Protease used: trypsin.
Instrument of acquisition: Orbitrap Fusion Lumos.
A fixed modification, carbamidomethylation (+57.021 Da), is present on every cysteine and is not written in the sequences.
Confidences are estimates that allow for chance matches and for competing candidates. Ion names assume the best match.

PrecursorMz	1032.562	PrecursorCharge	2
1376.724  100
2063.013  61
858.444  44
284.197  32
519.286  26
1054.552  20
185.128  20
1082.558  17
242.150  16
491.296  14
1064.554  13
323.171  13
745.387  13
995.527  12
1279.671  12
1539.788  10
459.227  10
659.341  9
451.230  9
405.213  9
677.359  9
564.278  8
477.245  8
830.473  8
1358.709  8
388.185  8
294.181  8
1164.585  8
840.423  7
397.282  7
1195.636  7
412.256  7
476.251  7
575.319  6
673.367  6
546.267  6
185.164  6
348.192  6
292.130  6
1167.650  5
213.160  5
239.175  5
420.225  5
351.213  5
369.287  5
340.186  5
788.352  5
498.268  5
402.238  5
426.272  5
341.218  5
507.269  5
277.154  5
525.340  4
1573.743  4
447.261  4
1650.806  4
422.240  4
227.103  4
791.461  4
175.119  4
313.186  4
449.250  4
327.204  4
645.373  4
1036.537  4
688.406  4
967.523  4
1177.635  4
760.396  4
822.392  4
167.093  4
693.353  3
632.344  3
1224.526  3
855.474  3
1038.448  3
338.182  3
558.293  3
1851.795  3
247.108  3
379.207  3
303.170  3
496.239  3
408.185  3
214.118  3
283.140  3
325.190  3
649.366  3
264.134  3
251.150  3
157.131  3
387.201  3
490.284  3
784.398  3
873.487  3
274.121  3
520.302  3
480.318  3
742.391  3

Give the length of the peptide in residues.
A total of 18 residues.

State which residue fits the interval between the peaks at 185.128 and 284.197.
The peaks are 99.069 apart, matching valine (V) with residue mass 99.068.

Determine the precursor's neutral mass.
The calculation (m/z − 1.00728) × 2 returns 2063.109 Da.

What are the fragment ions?
632.344 -> y5 | 858.444 -> y7 | 1054.552 -> y9 | 1279.671 -> y11 | 1376.724 -> y12 | 1539.788 -> y13 | 185.128 -> b2 | 284.197 -> b3 | 397.282 -> b4 | 525.340 -> b5 | 688.406 -> b6 | 277.154 -> y2-H2O | 840.423 -> y7-H2O | 1036.537 -> y9-H2O | 1358.709 -> y12-H2O | 1650.806 -> y14-NH3 | 157.131 -> a2 | 369.287 -> a4 | 294.181 -> PVP internal | 323.171 -> PPQ internal | 325.190 -> QPV internal | 338.182 -> LHS internal | 340.186 -> PEL internal | 341.218 -> VIQ internal | 405.213 -> IQY internal | 412.256 -> AVIQ internal | 420.225 -> PPQP internal | 422.240 -> PQPV internal | 477.245 -> PELH internal | 564.278 -> PELHS internal | 673.367 -> PVPELH internal | 677.359 -> PELHSI internal

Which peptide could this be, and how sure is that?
{"LAVIQYPPQPVPELHSIY": "99%"}

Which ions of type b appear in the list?
b2, b3, b4, b5 and b6.